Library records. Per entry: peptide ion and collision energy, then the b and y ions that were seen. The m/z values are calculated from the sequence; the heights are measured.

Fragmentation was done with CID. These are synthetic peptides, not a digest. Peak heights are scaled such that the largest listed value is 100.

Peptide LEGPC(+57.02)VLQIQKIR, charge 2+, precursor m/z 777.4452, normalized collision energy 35
288.203 3 [y2+]
416.298 4 [y3+]
499.329 1 [y8++]
544.357 10 [y4+]
579.345 1 [y9++]
627.871 20 [y10++]
656.307 100 [b6+]
657.441 14 [y5+]
720.903 10 [y12++]
769.391 13 [b7+]
785.499 14 [y6+]
897.450 2 [b8+]
898.583 27 [y7+]
997.652 7 [y8+]
1010.534 3 [b9+]
1138.593 3 [b10+]
1157.682 2 [y9+]
1254.735 2 [y10+]
1311.757 4 [y11+]
1379.771 4 [b12+]

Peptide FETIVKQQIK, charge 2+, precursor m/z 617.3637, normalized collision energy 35
260.197 4 [y2+]
277.118 21 [b2+]
359.710 24 [b6++]
372.242 8 [y6++]
378.166 19 [b3+]
388.255 3 [y3+]
423.740 2 [b7++]
428.784 5 [y7++]
479.308 100 [y8++]
487.769 2 [b8++]
491.250 5 [b4+]
516.314 20 [y4+]
543.830 15 [y9++]
590.318 6 [b5+]
644.409 47 [y5+]
718.413 2 [b6+]
743.477 65 [y6+]
846.472 4 [b7+]
856.561 22 [y7+]
957.609 31 [y8+]
974.531 8 [b8+]
1086.652 2 [y9+]
1087.615 12 [b9+]

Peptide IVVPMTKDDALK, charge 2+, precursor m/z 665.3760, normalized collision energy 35
213.160 13 [b2+]
312.228 7 [b3+]
331.234 5 [y3+]
446.261 7 [y4+]
461.239 2 [y8++]
500.263 4 [b9++]
509.766 100 [y9++]
559.300 74 [y10++]
561.288 3 [y5+]
608.834 4 [y11++]
689.383 3 [y6+]
790.430 6 [y7+]
884.491 5 [b8+]
921.471 4 [y8+]
999.518 7 [b9+]
1018.524 86 [y9+]
1070.555 2 [b10+]
1117.592 15 [y10+]
1183.639 4 [b11+]

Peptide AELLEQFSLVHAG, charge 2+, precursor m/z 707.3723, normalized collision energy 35
201.087 4 [b2+]
284.135 65 [y3+]
314.171 35 [b3+]
365.698 2 [y7++]
383.204 26 [y4+]
427.255 23 [b4+]
429.727 21 [y8++]
494.248 3 [y9++]
496.288 88 [y5+]
550.790 6 [y10++]
556.298 31 [b5+]
583.320 85 [y6+]
607.332 58 [y11++]
634.338 81 [b11++]
669.856 50 [b12++]
671.854 12 [y12++]
684.356 49 [b6+]
730.388 72 [y7+]
831.425 56 [b7+]
858.447 68 [y8+]
918.457 70 [b8+]
987.489 100 [y9+]
1031.541 26 [b9+]
1100.573 38 [y10+]
1130.609 97 [b10+]
1213.658 10 [y11+]
1267.668 3 [b11+]

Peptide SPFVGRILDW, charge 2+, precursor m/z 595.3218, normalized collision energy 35
185.092 3 [b2+]
205.097 41 [y1+]
320.124 58 [y2+]
332.160 31 [b3+]
351.700 2 [y5++]
379.221 2 [b7++]
429.745 2 [y7++]
431.229 28 [b4+]
433.208 8 [y3+]
435.763 4 [b8++]
488.250 5 [b5+]
493.277 60 [b9++]
503.279 43 [y8++]
546.292 7 [y4+]
551.806 21 [y9++]
644.352 10 [b6+]
702.393 8 [y5+]
757.436 23 [b7+]
759.415 100 [y6+]
858.483 35 [y7+]
870.520 88 [b8+]
985.547 63 [b9+]
1005.552 21 [y8+]

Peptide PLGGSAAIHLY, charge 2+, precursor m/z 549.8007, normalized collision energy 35
182.081 2 [y1+]
211.144 20 [b2+]
268.166 4 [b3+]
295.165 10 [y2+]
325.187 5 [b4+]
402.722 72 [b9++]
412.219 4 [b5+]
432.224 17 [y3+]
444.732 5 [y9++]
459.264 82 [b10++]
483.256 3 [b6+]
501.274 4 [y10++]
554.293 2 [b7+]
616.345 9 [y5+]
667.377 13 [b8+]
687.382 9 [y6+]
774.414 5 [y7+]
804.436 20 [b9+]
831.436 6 [y8+]
888.457 100 [y9+]
917.520 2 [b10+]
1001.541 10 [y10+]

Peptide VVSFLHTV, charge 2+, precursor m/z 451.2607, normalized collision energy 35
199.144 33 [b2+]
219.134 1 [y2+]
286.176 6 [b3+]
352.192 1 [y6++]
356.193 2 [y3+]
392.721 5 [b7++]
401.727 3 [y7++]
433.245 6 [b4+]
469.277 5 [y4+]
546.329 1 [b5+]
616.345 5 [y5+]
683.388 2 [b6+]
703.377 100 [y6+]
784.435 2 [b7+]
802.446 2 [y7+]

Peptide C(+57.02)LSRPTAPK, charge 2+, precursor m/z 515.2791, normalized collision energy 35
244.166 34 [y2+]
274.122 5 [b2+]
315.203 5 [y3+]
358.181 1 [b6++]
361.154 3 [b3+]
378.722 2 [y7++]
393.700 6 [b7++]
416.250 1 [y4+]
435.264 3 [y8++]
442.226 13 [b8++]
614.308 3 [b5+]
669.404 5 [y6+]
715.356 8 [b6+]
756.436 32 [y7+]
786.393 100 [b7+]
869.520 2 [y8+]
883.445 2 [b8+]

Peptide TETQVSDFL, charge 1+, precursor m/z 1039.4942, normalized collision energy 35
332.145 1 [b3+]
460.204 4 [b4+]
559.272 27 [b5+]
580.298 7 [y5+]
646.304 6 [b6+]
708.356 8 [y6+]
761.331 27 [b7+]
809.404 19 [y7+]
908.400 100 [b8+]

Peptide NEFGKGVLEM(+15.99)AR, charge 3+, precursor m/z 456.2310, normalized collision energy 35
244.093 11 [b2+]
246.156 1 [y2+]
261.621 1 [y4++]
318.163 7 [y5++]
391.161 4 [b3+]
393.191 4 [y3+]
488.766 22 [y9++]
522.234 8 [y4+]
562.300 100 [y10++]
626.821 5 [y11++]
633.299 2 [b6+]
635.318 4 [y5+]
732.367 2 [b7+]

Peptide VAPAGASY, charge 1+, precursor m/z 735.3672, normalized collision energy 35
339.203 1 [b4+]
396.224 3 [b5+]
467.261 16 [b6+]
554.293 13 [b7+]
565.262 100 [y6+]

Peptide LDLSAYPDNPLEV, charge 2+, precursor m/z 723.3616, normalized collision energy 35
457.266 3 [y4+]
500.271 6 [b5+]
571.309 2 [y5+]
663.335 80 [b6+]
686.336 1 [y6+]
783.388 100 [y7+]
875.415 1 [b8+]
946.452 13 [y8+]
989.457 3 [b9+]
1017.489 1 [y9+]
1199.594 4 [b11+]
1328.637 1 [b12+]

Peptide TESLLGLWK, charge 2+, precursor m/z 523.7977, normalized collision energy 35
231.098 30 [b2+]
318.130 4 [b3+]
333.192 8 [y2+]
431.214 3 [b4+]
446.276 2 [y3+]
503.298 24 [y4+]
544.298 5 [b5+]
616.382 16 [y5+]
714.403 3 [b7+]
729.466 8 [y6+]
816.498 100 [y7+]
900.483 3 [b8+]